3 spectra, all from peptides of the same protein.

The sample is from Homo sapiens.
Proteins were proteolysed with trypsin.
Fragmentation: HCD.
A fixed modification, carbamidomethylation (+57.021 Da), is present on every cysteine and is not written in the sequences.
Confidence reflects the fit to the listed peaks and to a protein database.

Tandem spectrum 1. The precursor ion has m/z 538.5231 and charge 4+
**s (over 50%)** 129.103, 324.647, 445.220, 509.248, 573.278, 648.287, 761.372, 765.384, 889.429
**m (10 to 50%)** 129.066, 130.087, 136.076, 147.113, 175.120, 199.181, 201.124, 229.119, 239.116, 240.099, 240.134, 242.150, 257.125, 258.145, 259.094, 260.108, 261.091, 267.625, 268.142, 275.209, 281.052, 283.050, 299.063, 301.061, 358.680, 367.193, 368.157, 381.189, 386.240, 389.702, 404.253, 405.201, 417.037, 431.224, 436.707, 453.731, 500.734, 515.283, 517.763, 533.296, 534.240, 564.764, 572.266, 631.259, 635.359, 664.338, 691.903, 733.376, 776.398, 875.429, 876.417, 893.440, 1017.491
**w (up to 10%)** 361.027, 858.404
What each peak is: y1-H2O = 129.10, y1-NH3 = 130.09, y1 = 147.11, internal IQ = 242.15, internal QQ = 257.13, y4-H2O²⁺ = 258.15, internal EE = 259.09, internal ME = 261.09, b4²⁺ = 267.63, b2 = 268.14, y2 = 275.21, b5²⁺ = 324.65, b6²⁺ = 381.19, y3-H2O = 386.24, y3 = 404.25, b3 = 405.20, b7-NH3²⁺ = 436.71, b7²⁺ = 445.22, b8-NH3²⁺ = 500.73, b8²⁺ = 509.25, y4-H2O = 515.28, y4 = 533.30, b4 = 534.24, b9-NH3²⁺ = 564.76, b9²⁺ = 573.28, b5-NH3 = 631.26, b5 = 648.29, y5 = 664.34, a6 = 733.38, b6 = 761.37, y6 = 765.38, y7-H2O = 875.43, y7-NH3 = 876.42, b7 = 889.43, y7 = 893.44, b8 = 1017.49
Possible sequences:
* [-17.0265]-QRHENIQQQLQTMEEKK	almost certain

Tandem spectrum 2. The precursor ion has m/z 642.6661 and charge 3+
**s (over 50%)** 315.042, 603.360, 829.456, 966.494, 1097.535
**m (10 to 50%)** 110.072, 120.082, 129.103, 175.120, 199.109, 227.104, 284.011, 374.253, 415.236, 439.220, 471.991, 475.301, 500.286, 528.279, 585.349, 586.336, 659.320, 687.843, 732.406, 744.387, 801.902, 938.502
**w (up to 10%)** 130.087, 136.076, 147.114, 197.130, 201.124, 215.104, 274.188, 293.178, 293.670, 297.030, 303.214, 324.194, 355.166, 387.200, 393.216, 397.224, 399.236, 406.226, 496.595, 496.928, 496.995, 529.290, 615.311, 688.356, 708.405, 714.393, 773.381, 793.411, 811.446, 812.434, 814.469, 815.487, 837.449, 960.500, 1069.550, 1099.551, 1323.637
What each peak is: y1 = 175.12, a2 = 197.13, internal PE-CO = 199.11, internal VD = 215.10, internal PE = 227.10, y5-H2O²⁺ = 293.18, y5-NH3²⁺ = 293.67, y2 = 303.21, b3 = 324.19, y3 = 374.25, internal IRE = 399.24, y7-H2O²⁺ = 406.23, y7²⁺ = 415.24, b4 = 439.22, y4 = 475.30, internal IREE = 528.28, y5-H2O = 585.35, y5-NH3 = 586.34, y5 = 603.36, y11²⁺ = 687.84, b6 = 708.41, y6-H2O = 714.39, y6 = 732.41, y12²⁺ = 744.39, y13²⁺ = 801.90, y7-H2O = 811.45, y7-NH3 = 812.43, y7 = 829.46, b7 = 837.45, a8 = 938.50, y8 = 960.50, b8 = 966.49, b9 = 1097.54, b11 = 1323.64
Possible sequences:
* [-17.0265]-QLVDIREEMPEQTAKR	almost certain

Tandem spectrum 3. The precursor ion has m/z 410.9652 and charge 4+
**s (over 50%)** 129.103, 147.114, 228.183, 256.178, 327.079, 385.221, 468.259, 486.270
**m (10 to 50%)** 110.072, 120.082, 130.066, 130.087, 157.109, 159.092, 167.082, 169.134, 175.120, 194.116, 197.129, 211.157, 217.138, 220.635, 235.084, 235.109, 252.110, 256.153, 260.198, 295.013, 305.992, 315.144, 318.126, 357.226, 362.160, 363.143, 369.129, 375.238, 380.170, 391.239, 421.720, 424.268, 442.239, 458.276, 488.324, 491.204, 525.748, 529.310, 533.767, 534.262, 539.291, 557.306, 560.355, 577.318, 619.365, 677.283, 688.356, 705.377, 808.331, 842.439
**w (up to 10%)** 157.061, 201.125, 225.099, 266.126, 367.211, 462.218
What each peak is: Imm-H = 110.07, y1-H2O = 129.10, y1-NH3 = 130.09, y1 = 147.11, Imm-W = 159.09, a2 = 228.18, internal NH = 252.11, b2 = 256.18, y2 = 260.20, internal HQ = 266.13, internal QW = 315.14, internal WM = 318.13, a3 = 357.23, b3-H2O = 367.21, internal QNH = 380.17, b3 = 385.22, y3 = 391.24, y6²⁺ = 421.72, a4 = 458.28, b4-H2O = 468.26, b4 = 486.27, a5 = 529.31, y8-NH3²⁺ = 534.26, b5-H2O = 539.29, b5 = 557.31, y4 = 577.32, y5-NH3 = 688.36, y5 = 705.38, y6 = 842.44
Possible sequences:
* RVETAQNHQWMLK	almost certain

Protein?
Intraflagellar transport protein 81 homolog (IFT81, Q8WYA0).

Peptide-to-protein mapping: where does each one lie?
QLVDIREEMPEQTAKR (49-64), RVETAQNHQWMLK (195-207), QRHENIQQQLQTMEEKK (437-453).

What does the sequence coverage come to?
7% of the sequence (46 out of 676 residues).